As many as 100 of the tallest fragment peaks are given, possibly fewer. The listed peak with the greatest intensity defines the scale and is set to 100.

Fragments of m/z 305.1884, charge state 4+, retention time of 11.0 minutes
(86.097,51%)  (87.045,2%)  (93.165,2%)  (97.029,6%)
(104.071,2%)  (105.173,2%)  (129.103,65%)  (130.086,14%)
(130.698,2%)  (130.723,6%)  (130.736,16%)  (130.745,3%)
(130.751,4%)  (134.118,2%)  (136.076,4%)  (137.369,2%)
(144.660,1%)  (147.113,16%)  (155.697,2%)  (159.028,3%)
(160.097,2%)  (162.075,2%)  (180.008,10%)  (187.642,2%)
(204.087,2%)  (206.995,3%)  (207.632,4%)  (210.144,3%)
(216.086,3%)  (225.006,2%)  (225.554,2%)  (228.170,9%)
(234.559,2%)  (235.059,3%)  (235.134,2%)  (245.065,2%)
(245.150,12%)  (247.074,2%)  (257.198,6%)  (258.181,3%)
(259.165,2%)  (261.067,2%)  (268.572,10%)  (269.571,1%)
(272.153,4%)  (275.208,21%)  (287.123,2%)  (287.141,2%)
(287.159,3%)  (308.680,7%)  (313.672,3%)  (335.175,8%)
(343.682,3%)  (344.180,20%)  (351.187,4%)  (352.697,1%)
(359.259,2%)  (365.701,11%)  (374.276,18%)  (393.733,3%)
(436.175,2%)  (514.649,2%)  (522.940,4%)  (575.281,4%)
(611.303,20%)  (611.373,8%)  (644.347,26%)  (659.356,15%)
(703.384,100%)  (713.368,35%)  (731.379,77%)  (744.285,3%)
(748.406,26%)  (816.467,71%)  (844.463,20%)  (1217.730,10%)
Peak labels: y1+ at 147.113 | y2+ at 275.208 | y3+ at 374.276 | y3++ at 187.642 | b3++ at 207.632 | b4++ at 272.153 | b5+ at 644.347 | b6+ at 731.379 | b7+ at 844.463 | y1-H2O+ at 129.103 | y1-NH3+ at 130.086 | y2-H2O+ at 257.198 | y2-NH3+ at 258.181 | b5-H2O++ at 313.672 | b6-H2O+ at 713.368 | a6+ at 703.384 | a7+ at 816.467 | parent+ at 1217.730 | imm L/I at 86.097
Possible peptides:
1. RTRETSIVKK | 99%
Mods: none | Molecular formula: C51H96N18O16 | Theoretical neutral mass: 1216.7252 Da | Error: -0.6 ppm | Share of listed intensity explained: 66% | Backbone bonds with an ion: 7 of 9 | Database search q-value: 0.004

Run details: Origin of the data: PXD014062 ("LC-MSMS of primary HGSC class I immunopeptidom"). The sample material stems from Homo sapiens. Take into account that no protease digestion was applied to these peptides. Instrument used: Q Exactive HF.